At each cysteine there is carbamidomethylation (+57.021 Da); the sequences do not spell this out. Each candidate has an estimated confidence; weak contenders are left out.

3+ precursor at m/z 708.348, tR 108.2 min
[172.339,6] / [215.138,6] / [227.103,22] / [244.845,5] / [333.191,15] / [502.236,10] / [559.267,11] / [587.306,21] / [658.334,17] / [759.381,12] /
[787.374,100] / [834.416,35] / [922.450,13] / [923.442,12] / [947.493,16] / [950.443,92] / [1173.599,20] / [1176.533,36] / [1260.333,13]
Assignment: RLECVEYPELGMEAIWK
ID confidence: 0.90
PTMs: only the fixed ones
Formula: C95H147N23O28S2
Matched intensity: 91%
Cleavages seen: 7 of 16
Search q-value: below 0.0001
Stretches of unproven order: R1-C4, P8-E9, G11-I15, W16-K17
Explained peaks: 333.191 = y2, 834.416 = y7, 947.493 = y8, 1173.599 = y10, 587.306 = y10++, 559.267 = b4, 658.334 = b5, 787.374 = b6, 950.443 = b7, 1176.533 = b9, 759.381 = y6-H2O, 922.450 = a7, 227.103 = int(PE), 502.236 = int(LECV)

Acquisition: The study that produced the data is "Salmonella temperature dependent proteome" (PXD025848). The analysed material came from Salmonella enterica subsp. enterica serovar Typhimurium str. 14028S. Sample conditions: strain: 14028s (NCTC 12023); genotype: wild type; material: whole cell lysate; treatment: growth temperature 20 °C; medium: LB medium. The peptides result from digestion with trypsin. Data were collected on Q Exactive.